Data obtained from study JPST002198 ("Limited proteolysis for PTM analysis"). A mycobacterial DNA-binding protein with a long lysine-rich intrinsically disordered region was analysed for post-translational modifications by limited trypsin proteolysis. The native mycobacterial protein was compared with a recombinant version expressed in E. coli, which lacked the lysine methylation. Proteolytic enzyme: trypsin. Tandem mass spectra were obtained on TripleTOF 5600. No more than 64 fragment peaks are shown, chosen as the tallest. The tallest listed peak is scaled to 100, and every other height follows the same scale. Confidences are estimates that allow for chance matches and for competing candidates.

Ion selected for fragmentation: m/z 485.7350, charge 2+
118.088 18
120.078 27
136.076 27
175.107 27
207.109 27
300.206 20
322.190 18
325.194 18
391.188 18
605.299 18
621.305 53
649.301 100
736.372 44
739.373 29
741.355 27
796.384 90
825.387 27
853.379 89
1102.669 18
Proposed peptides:
  AYREEFGV [confident, 99%]
Modified residues: none | Elemental formula: C44H63N11O14 | Calculated mass: 969.4556 Da | Mass error: -0.2 ppm | Intensity explained: 39% | Bond coverage: 4 of 7 | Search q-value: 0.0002 | Protein's organism: Escherichia coli
Fragment assignments: 118.088 = y1, 136.076 = imm. Y, 175.107 = y2, 621.305 = a5, 649.301 = b5, 736.372 = y6